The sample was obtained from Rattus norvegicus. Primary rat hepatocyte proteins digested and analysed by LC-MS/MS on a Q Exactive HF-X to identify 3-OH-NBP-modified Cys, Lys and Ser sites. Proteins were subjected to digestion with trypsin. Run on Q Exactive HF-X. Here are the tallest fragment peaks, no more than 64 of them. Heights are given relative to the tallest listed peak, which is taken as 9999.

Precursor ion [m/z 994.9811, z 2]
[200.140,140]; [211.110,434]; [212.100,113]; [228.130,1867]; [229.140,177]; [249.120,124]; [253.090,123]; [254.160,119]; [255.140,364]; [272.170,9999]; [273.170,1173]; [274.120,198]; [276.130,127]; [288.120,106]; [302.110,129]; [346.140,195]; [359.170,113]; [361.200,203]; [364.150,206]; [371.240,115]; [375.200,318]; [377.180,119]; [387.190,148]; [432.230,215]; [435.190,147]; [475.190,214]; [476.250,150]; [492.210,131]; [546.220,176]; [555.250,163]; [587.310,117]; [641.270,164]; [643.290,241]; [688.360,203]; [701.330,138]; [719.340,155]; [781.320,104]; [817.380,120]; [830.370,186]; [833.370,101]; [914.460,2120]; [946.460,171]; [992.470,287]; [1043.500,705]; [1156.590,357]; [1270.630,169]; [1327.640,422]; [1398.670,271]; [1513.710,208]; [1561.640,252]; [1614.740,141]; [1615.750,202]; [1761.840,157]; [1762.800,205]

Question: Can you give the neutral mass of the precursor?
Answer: The m/z less the proton mass (1.00728), all multiplied by 2, is 1987.948 Da.

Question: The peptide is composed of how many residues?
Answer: Number of residues: 18.

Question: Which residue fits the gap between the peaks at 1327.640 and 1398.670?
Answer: They sit 71.030 apart, and that matches alanine (A) (residue mass 71.037).

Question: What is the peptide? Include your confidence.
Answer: VQFTDAGNLEPETSLDPR, probability 0.99

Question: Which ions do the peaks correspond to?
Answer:
a2	200.140
b2-17	211.110
b2	228.130
y2-18	254.160
y2	272.170
TDA internal	288.120
FTD-18 internal	346.140
QFT-18 internal	359.170
FTD internal	364.150
b3	375.200
QFT internal	377.180
b4	476.250
QFTD internal	492.210
y5	587.310
PETSLD internal	643.290
y6	688.360
b7-18	701.330
b7	719.340
b8	833.370
y8	914.460
b9	946.460
y9	1043.500
y10	1156.590
y11	1270.630
y12	1327.640
y13	1398.670
y14	1513.710
y15	1614.740
y15 iso1	1615.750
y16	1761.840

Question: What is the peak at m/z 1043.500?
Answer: The signal at m/z 1043.500 corresponds to y9, namely the last 9 residues (EPETSLDPR), charge 1+.

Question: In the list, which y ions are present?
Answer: y2, y5, y6, y8, y9, y10, y11, y12, y13, y14, y15 and y16.